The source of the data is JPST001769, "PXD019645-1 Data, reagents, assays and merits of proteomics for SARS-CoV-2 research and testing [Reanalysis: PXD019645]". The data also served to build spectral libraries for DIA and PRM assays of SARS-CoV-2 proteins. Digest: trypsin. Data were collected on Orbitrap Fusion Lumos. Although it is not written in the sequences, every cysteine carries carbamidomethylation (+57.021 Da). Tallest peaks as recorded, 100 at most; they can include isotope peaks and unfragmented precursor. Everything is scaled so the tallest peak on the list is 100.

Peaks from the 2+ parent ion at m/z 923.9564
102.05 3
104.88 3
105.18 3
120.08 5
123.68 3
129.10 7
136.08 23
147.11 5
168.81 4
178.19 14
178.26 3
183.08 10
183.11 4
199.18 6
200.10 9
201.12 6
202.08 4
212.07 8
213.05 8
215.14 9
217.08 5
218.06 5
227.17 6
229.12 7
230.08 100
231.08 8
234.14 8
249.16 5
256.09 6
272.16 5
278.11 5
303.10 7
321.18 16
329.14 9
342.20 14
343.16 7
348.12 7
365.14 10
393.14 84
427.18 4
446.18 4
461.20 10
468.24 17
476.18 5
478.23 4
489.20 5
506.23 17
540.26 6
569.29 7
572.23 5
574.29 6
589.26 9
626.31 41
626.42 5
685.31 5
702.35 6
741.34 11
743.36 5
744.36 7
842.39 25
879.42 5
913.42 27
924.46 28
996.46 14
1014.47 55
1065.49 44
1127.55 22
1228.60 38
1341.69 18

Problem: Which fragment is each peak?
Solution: 147.11 -> y1; 234.14 -> y2; 321.18 -> y3; 468.24 -> y4; 569.29 -> y5; 626.31 -> y6; 741.34 -> y7; 842.39 -> y8; 913.42 -> y9; 1014.47 -> y10; 1127.55 -> y11; 1228.60 -> y12; 1341.69 -> y13; 230.08 -> b2; 393.14 -> b3; 506.23 -> b4; 129.10 -> y1-H2O; 996.46 -> y10-H2O; 212.07 -> b2-H2O; 213.05 -> b2-NH3; 702.35 -> b6-H2O; 202.08 -> a2; 365.14 -> a3; 478.23 -> a4; 199.18 -> int. LL-CO; 215.14 -> int. LT; 217.08 -> int. TD; 227.17 -> int. LL; 278.11 -> int. NY; 120.08 -> imm. F; 136.08 -> imm. Y; 231.08 -> b2 M+1

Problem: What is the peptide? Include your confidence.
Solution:
1) DNYLLTITATDGTFSSK, probability 99%